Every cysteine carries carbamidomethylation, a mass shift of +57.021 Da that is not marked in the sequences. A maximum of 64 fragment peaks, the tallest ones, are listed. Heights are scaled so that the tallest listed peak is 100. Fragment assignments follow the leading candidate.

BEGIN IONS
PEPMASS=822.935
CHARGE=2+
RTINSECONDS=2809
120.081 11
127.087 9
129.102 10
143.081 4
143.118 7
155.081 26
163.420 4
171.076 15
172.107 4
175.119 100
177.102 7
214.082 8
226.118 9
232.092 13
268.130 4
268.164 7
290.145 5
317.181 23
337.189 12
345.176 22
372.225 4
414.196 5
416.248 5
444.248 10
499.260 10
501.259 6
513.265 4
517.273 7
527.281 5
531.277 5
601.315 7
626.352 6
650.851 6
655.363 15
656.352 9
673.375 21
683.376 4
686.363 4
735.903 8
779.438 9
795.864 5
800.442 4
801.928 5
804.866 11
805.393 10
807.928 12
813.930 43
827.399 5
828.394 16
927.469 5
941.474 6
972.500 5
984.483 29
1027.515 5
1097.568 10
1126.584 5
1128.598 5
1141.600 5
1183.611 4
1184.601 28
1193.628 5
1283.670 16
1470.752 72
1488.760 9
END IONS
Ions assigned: 175.119 = y1, 290.145 = y2, 517.273 = y4, 673.375 = y5, 501.259 = y9²⁺, 601.315 = y11²⁺, 650.851 = y12²⁺, 735.903 = y14²⁺, 232.092 = b3, 345.176 = b4, 444.248 = b5, 531.277 = b6, 800.442 = b9, 972.500 = b11, 1128.598 = b12, 1470.752 = b15, 499.260 = y4-H2O, 655.363 = y5-H2O, 656.352 = y5-NH3, 828.394 = y7-NH3, 927.469 = y8-NH3, 984.483 = y9-NH3, 1097.568 = y10-NH3, 1183.611 = y11-H2O, 1184.601 = y11-NH3, 1283.670 = y12-NH3, 214.082 = b3-H2O, 513.265 = b6-H2O, 626.352 = b7-H2O, 683.376 = b8-H2O, 317.181 = a4, 416.248 = a5, 813.930 = parent-H2O²⁺
Call: SSGIVSLGVGDRNIDR (99%)
Mods: none; Chemical formula: C67H117N23O25; Theoretical neutral mass: 1643.8591 Da; From protein: Collagen alpha-3(VI) chain (COL6A3, P12111); Location: 1565-1580; Measured neutral mass: 1643.855 Da

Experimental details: The sample was sourced from Homo sapiens. The protease used was trypsin. How were the spectra acquired? On Q Exactive, using HCD.